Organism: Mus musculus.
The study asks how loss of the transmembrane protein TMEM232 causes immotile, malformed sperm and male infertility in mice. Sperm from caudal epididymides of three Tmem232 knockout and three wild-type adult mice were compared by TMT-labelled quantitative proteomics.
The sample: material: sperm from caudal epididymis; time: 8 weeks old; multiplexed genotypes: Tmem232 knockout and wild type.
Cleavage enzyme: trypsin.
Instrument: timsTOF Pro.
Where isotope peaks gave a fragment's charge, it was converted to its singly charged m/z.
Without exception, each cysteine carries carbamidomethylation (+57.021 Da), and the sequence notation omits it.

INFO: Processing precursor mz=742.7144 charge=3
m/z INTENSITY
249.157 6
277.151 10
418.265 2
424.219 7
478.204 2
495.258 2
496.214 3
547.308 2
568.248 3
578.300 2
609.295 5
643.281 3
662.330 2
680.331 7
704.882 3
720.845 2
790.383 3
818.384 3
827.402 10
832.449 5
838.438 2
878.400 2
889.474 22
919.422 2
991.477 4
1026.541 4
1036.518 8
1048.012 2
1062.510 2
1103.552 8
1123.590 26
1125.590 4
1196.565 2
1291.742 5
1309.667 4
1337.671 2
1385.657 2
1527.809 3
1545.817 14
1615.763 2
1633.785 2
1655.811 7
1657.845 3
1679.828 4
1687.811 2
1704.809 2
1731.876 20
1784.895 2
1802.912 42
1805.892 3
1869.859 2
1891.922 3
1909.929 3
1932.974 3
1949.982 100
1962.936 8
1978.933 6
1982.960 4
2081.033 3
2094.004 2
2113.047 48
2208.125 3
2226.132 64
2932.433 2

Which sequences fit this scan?
IYFAGEHTALPHGWVETAVK - high

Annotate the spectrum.
249.157 a2, 277.151 b2, 418.265 y4, 424.219 b3, 495.258 b4, 547.308 y5, 704.882 y13++, 790.383 a7, 818.384 b7, 832.449 y7, 889.474 y8, 919.422 b8, 1026.541 y9, 1048.012 y19-H2O++, 1103.552 b10, 1123.590 y10, 1309.667 a12, 1337.671 b12, 1527.809 y14-H2O, 1545.817 y14, 1657.845 y15-NH3, 1679.828 b15, 1731.876 y16, 1784.895 y17-H2O, 1802.912 y17, 1891.922 b17-H2O, 1909.929 b17, 1932.974 y18-NH3, 1949.982 y18, 1962.936 b18-H2O, 2113.047 y19, 2226.132 precursor

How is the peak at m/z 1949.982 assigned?
m/z 1949.982 is assigned as y18, that is, the last 18 residues (FAGEHTALPHGWVETAVK), charge 1+.